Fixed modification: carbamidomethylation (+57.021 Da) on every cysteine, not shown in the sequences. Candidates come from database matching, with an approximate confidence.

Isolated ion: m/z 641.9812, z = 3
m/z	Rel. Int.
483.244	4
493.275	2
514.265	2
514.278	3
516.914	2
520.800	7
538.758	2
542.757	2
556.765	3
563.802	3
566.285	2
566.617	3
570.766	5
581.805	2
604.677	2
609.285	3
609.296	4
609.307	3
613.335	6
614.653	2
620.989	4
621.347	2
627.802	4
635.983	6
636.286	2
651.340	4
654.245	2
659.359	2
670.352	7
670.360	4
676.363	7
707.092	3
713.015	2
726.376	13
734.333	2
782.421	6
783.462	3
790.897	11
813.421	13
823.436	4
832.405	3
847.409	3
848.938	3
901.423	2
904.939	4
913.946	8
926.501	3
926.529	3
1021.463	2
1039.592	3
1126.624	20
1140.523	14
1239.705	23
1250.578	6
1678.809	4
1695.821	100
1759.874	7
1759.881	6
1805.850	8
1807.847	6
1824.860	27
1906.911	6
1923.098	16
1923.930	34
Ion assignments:
| m/z | ion |
|---|---|
| 514.265 | y4 |
| 613.335 | y5 +V |
| 670.352 | y6 +G |
| 823.436 | y14²⁺ |
| 847.409 | b7 |
| 627.802 | b10²⁺ +FM[Oxidation]L |
| 635.983 | precursor-H2O³⁺ |
Likeliest peptide: YDN[Deamidated]RPSLFM[Oxidation]LGVGYKF (prob. 30%); else another sequence or form (prob. 70%)
Precursor neutral mass: 1922.922 Da

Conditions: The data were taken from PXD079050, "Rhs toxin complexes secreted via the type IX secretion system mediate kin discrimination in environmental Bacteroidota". Derived from Chryseobacterium nematophagum. Conditions of this sample: material: culture supernatant (secreted proteins); time: overnight culture; extract: TCA precipitation. The peptides result from digestion with trypsin. MS instrument: timsTOF HT.